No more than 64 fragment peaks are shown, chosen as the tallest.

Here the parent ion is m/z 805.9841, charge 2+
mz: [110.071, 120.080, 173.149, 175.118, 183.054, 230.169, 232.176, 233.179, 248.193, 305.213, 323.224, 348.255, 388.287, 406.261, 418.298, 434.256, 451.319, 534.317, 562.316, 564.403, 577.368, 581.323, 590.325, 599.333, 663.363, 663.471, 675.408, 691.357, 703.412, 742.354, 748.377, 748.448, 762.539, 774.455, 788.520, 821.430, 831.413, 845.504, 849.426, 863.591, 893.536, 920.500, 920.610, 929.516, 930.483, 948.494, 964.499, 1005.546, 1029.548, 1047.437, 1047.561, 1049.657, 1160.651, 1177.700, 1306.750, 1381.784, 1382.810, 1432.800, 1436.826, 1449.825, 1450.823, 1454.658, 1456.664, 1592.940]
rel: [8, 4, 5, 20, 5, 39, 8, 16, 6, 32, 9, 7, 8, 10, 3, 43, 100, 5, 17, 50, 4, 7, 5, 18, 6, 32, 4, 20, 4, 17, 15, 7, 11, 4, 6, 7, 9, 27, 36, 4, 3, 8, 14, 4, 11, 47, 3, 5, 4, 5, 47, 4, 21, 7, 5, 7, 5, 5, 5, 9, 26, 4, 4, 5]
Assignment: (+304.21)-EQEGTVVLK(+304.21)
Chance of being right: 99%
Not ruled out: -
Elemental formula: C59[13C]14H125N13[15N]4O22
Calculated monoisotopic mass: 1609.9536 Da
Explained intensity: 62%
Bonds covered: 8 of 8
Protein: Intersectin-1 (Itsn1, Q9Z0R4)
Residues: 463-471
Neutral mass: 1609.954 Da
Order taken from the database: none
Peak labels:
  451.319 y1
  564.403 y2
  663.471 y3
  762.539 y4
  863.591 y5
  920.610 y6
  1049.657 y7
  1177.700 y8
  434.256 b1
  562.316 b2
  691.357 b3
  748.377 b4
  849.426 b5
  948.494 b6
  1047.561 b7
  1160.651 b8
  831.413 b5-H2O
  930.483 b6-H2O
  1029.548 b7-H2O
  406.261 a1
  534.317 a2
  663.363 a3
  821.430 a5
  920.500 a6
  305.213 whole tag

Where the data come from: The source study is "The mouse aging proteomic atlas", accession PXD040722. Sample origin: Mus musculus. Digestion was done with trypsin. These spectra were measured on Orbitrap Fusion Lumos.